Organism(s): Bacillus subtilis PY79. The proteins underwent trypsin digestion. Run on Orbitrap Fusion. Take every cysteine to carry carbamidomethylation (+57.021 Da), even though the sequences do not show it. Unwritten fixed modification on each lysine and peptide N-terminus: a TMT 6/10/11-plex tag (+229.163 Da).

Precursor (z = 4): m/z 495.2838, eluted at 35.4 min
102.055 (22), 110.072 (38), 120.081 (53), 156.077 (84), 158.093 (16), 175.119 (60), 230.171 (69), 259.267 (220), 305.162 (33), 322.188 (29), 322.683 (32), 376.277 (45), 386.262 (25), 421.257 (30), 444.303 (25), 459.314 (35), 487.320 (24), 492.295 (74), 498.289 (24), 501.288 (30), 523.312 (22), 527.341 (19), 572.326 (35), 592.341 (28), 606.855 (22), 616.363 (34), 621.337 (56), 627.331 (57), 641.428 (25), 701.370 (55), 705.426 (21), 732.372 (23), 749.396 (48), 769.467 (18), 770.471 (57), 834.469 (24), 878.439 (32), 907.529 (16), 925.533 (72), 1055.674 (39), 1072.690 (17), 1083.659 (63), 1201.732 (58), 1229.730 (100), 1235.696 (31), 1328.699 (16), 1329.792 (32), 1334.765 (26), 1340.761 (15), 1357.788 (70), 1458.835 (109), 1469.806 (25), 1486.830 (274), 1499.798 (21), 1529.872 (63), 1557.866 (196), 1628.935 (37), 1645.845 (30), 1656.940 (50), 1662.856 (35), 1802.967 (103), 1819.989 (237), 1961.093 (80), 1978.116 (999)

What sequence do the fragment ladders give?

Given a precursor m/z of 495.2838 and a charge of 4+, the neutral mass equals 1977.106 Da.

Take water plus a proton (19.018) as the start and read the y series from the C-terminus:
y1 175.119: +156.101 = R
y2 322.188: +147.069 = F
y3 421.257: +99.069 = V
y4 492.295: +71.038 = A
y5 621.337: +129.042 = E
y6 749.396: +128.059 = Q
y7 878.439: +129.043 = E
y8 1235.696: +357.257 = K(+229.16)
y9 1334.765: +99.069 = V
Between the last y ion and the whole peptide (MH+): 643.35 = an unread stretch

From a start of one proton (1.007), the b ions read from the N-terminal end:
b 1229.730: +1228.723 = an unread stretch
b 1357.788: +128.058 = Q
b 1486.830: +129.042 = E
b 1557.866: +71.036 = A
b 1656.940: +99.074 = V
Spacing between the final b ion and MH+ minus water: 303.16 = a gap consistent with F + R

From these steps alone: [643.35 Da]VKEQEAVFR.

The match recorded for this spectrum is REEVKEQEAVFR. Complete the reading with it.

[TMT6plex]-REE accounts for the 643.35 gap (calc. 643.349).
Whole peptide: calculated 1977.105 Da, measured 1977.106.

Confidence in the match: firm
Matched peaks:
m/z 102.055: immonium E
m/z 120.081: immonium F
m/z 158.093: y1-NH3
m/z 175.119: y1
m/z 230.171: tag ion
m/z 305.162: y2-NH3
m/z 322.188: y2
m/z 322.683: b3²⁺
m/z 421.257: y3
m/z 487.320: a2
m/z 492.295: y4
m/z 498.289: b2-NH3
m/z 606.855: b6-NH3²⁺
m/z 616.363: a3
m/z 621.337: y5
m/z 627.331: b3-NH3
m/z 732.372: y6-NH3
m/z 749.396: y6
m/z 878.439: y7
m/z 1083.659: b5-NH3
m/z 1201.732: a6
m/z 1229.730: b6
m/z 1235.696: y8
m/z 1329.792: a7
m/z 1334.765: y9
m/z 1340.761: b7-NH3
m/z 1357.788: b7
m/z 1458.835: a8
m/z 1469.806: b8-NH3
m/z 1486.830: b8
m/z 1529.872: a9
m/z 1557.866: b9
m/z 1628.935: a10
m/z 1656.940: b10
m/z 1978.116: p